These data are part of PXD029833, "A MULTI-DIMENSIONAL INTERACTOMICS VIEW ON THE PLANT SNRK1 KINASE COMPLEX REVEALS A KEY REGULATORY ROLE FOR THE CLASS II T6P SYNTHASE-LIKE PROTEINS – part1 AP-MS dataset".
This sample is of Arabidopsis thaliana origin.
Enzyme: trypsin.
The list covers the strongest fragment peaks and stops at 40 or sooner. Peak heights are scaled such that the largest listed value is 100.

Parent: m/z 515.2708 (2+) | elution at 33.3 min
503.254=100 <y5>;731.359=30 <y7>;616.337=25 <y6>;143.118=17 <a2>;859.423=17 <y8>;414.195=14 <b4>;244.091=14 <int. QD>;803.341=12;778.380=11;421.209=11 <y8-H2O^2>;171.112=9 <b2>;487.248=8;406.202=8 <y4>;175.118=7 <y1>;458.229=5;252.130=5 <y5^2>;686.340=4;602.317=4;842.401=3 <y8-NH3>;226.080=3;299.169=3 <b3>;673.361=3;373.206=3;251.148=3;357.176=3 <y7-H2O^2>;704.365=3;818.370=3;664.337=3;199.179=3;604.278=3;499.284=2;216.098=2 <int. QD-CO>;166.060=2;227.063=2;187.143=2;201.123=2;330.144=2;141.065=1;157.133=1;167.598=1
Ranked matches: {"GIQDIPSGSR": "firm"}
Formula: C42H72N14O16; Matched intensity: 76%; Backbone bonds with an ion: 6 of 9; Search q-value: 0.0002; Observed mass: 1028.527 Da; Residues whose order the peaks leave open: G1-I2, S7-S9